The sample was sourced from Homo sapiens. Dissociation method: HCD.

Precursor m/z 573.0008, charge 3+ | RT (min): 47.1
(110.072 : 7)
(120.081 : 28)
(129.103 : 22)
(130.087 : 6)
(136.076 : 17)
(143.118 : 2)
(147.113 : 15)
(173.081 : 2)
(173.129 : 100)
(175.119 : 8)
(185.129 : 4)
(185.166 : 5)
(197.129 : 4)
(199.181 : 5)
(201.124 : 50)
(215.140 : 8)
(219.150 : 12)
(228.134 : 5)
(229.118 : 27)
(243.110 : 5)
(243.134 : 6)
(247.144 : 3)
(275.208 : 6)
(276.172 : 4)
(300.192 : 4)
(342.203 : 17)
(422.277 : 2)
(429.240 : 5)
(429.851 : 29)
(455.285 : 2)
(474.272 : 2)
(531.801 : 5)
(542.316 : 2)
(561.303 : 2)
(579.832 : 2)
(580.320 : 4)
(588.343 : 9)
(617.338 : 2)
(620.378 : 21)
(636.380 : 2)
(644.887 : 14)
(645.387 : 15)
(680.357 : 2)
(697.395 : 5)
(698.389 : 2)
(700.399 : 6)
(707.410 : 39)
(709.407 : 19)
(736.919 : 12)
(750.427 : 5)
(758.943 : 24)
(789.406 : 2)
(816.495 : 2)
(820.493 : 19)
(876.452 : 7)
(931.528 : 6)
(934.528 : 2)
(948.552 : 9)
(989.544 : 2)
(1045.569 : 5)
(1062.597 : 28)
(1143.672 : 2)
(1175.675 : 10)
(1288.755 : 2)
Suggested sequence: SLVELLNQISPTFKK (confidence 0.99)
Modified residues: none
Chemical formula: C79H133N19O23
Theoretical neutral mass: 1715.9822 Da
Error: -0.9 ppm
Matched intensity: 79%
Bonds covered: 12 of 14
Source protein: Clustered mitochondria protein homolog (CLUH, O75153)
Protein's organism: Homo sapiens
Neutral mass: 1715.981 Da
Order taken from the database: S1-L2, P11-T12
Annotation:
(110.072 : 7) (?)
(120.081 : 28) (immonium F)
(129.103 : 22) (y1-H2O)
(130.087 : 6) (y1-NH3)
(136.076 : 17) (?)
(143.118 : 2) (?)
(147.113 : 15) (y1)
(173.081 : 2) (?)
(173.129 : 100) (a2)
(175.119 : 8) (?)
(185.129 : 4) (?)
(185.166 : 5) (?)
(197.129 : 4) (?)
(199.181 : 5) (?)
(201.124 : 50) (b2)
(215.140 : 8) (int(EL-CO))
(219.150 : 12) (?)
(228.134 : 5) (int(LN))
(229.118 : 27) (int(VE))
(243.110 : 5) (int(NQ))
(243.134 : 6) (int(EL))
(247.144 : 3) (?)
(275.208 : 6) (y2)
(276.172 : 4) (int(FK))
(300.192 : 4) (b3)
(342.203 : 17) (int(LVE))
(422.277 : 2) (y3)
(429.240 : 5) (b4)
(429.851 : 29) (?)
(455.285 : 2) (int(LVEL))
(474.272 : 2) (int(PTFK))
(531.801 : 5) (y9(2+))
(542.316 : 2) (b5)
(561.303 : 2) (?)
(579.832 : 2) (y10-NH3(2+))
(580.320 : 4) (?)
(588.343 : 9) (y10(2+))
(617.338 : 2) (?)
(620.378 : 21) (y5)
(636.380 : 2) (?)
(644.887 : 14) (y11(2+))
(645.387 : 15) (y11(2+) 13C)
(680.357 : 2) (?)
(697.395 : 5) (?)
(698.389 : 2) (?)
(700.399 : 6) (y12-H2O(2+))
(707.410 : 39) (y6)
(709.407 : 19) (y12(2+))
(736.919 : 12) (?)
(750.427 : 5) (y13-NH3(2+))
(758.943 : 24) (y13(2+))
(789.406 : 2) (?)
(816.495 : 2) (?)
(820.493 : 19) (y7)
(876.452 : 7) (?)
(931.528 : 6) (y8-NH3)
(934.528 : 2) (?)
(948.552 : 9) (y8)
(989.544 : 2) (?)
(1045.569 : 5) (y9-NH3)
(1062.597 : 28) (y9)
(1143.672 : 2) (?)
(1175.675 : 10) (y10)
(1288.755 : 2) (y11)